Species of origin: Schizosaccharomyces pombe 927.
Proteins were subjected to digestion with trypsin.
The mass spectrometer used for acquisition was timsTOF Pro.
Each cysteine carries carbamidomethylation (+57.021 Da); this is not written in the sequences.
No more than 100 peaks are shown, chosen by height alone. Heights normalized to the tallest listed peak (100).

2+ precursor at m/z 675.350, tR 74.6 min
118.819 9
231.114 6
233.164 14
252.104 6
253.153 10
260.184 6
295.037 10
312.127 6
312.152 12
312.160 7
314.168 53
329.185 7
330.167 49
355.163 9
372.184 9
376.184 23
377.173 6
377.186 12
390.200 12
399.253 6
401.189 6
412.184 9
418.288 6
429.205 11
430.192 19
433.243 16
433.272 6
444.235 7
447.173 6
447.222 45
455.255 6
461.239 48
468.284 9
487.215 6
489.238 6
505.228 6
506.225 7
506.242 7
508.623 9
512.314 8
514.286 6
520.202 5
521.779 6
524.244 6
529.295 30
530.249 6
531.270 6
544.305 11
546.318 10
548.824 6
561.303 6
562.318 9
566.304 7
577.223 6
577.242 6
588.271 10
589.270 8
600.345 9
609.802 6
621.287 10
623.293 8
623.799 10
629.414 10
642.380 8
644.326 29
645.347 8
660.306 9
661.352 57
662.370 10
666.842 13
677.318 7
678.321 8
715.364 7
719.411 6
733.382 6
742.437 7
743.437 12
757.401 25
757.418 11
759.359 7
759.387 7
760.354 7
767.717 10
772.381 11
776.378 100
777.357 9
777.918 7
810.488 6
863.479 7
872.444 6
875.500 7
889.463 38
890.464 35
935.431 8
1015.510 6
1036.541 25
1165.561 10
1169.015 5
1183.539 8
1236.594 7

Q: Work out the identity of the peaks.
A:
| m/z | ion |
|---|---|
| 376.184 | y3 +KDN |
| 447.222 | y4 +A |
| 661.352 | y6 +TL |
| 776.378 | y7 +D |
| 889.463 | y8 +I |
| 1036.541 | y9 +F |
| 1165.561 | y10 +E |
| 1236.594 | y11 +A |
| 314.168 | b3 +LAE |
| 461.239 | b4 +F |
| 429.205 | y4-H2O |
| 430.192 | y4-NH3 |
| 644.326 | y6-NH3 |
| 759.359 | y7-NH3 |
| 872.444 | y8-NH3 |
| 609.802 | y11-H2O^2+ |
| 772.381 | b7-H2O |
| 433.243 | a4 |
| 666.842 | precursor-NH3^2+ |
| 330.167 | internal IDT |
| 390.200 | internal EFI |
| 505.228 | internal EFID |
| 377.186 | y3 isotope |
| 890.464 | y8 isotope |

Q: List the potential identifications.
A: LAEFIDTLAKDN
Confidence: almost certain

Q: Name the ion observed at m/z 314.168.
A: m/z 314.168 is assigned as b3, that is, the first 3 residues (LAE), charge 1+.